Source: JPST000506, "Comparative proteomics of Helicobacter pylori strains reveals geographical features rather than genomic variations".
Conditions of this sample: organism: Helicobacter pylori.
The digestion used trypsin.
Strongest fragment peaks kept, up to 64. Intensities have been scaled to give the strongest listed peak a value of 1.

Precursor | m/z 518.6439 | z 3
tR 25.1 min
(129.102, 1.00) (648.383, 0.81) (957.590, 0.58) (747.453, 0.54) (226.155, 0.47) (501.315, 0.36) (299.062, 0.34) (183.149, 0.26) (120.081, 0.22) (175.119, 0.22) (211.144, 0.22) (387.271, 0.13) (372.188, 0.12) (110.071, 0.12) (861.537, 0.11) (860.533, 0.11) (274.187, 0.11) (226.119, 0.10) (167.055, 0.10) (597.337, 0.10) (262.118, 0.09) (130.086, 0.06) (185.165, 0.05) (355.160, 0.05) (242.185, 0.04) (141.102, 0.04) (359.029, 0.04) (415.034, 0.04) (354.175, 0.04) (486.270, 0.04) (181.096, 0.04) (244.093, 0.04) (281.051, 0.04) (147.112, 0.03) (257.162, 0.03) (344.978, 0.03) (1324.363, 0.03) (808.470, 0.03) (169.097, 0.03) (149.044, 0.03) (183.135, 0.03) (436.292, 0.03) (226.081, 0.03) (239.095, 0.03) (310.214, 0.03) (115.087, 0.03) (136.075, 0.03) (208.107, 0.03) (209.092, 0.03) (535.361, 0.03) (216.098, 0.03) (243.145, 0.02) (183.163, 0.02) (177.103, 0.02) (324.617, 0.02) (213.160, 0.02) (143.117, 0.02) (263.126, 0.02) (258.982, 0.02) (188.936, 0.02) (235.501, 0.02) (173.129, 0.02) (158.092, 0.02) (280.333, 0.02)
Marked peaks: 175.119 y1 +R; 274.187 y2 +V; 387.271 y3 +I; 501.315 y4 +N; 648.383 y5 +F; 747.453 y6 +V; 860.533 y7 +L; 957.590 y8 +P; 243.145 b2 +KN; 372.188 b3 +E; 597.337 b5 +PK; 158.092 y1-NH3; 257.162 y2-NH3; 226.119 b2-NH3; 354.175 b3-H2O; 355.160 b3-NH3; 183.149 int. PL-CO; 185.165 int. LV-CO; 211.144 int. PL; 213.160 int. LV; 216.098 int. NE-CO; 226.081 int. NE-H2O; 226.155 int. PK; 244.093 int. NE; 262.118 int. FN; 310.214 int. PLV; 436.292 int. PKPL; 535.361 int. PKPLV; 120.081 immonium F; 861.537 y7 iso1
Ranked matches:
#1 KNEPKPLVFNIVR, 0.99
Error: +0.6 ppm; Intensity explained: 67%; Bond coverage: 10 of 12; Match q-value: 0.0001; Observed mass: 1552.910 Da; Order not fixed by the main ion series: K1-N2, P4-K5